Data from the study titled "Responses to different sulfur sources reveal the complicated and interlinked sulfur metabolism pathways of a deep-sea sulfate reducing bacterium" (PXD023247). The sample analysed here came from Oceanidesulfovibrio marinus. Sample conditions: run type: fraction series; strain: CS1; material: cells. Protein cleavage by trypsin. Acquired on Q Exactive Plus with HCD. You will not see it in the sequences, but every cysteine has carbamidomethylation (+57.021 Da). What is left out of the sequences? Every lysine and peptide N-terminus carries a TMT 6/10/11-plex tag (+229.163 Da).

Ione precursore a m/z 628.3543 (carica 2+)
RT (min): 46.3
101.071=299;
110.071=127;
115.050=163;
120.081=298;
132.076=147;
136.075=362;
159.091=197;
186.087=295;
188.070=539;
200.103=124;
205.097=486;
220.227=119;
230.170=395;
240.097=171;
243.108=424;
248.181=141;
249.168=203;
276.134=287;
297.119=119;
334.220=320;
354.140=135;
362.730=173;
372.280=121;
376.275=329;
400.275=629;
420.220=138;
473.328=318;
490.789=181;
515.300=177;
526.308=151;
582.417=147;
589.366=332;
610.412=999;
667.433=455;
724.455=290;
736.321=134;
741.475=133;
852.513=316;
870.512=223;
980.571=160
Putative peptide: GLPIGGQQAW
Confidence: 0.99
PTMs: only the fixed ones
Elemental formula: C55[13C]4H91N14[15N]O15
Precursor mass error: +1.3 ppm
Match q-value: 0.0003
Organism: Oceanidesulfovibrio marinus
Marked peaks: 101.071 (immonium Q); 159.091 (immonium W); 205.097 (y1+); 230.170 (tag ion); 243.108 (internal GGQ); 276.134 (y2+); 372.280 (a2+); 400.275 (b2+); 582.417 (a4+); 610.412 (b4+); 667.433 (b5+); 724.455 (b6+); 852.513 (b7+); 980.571 (b8+)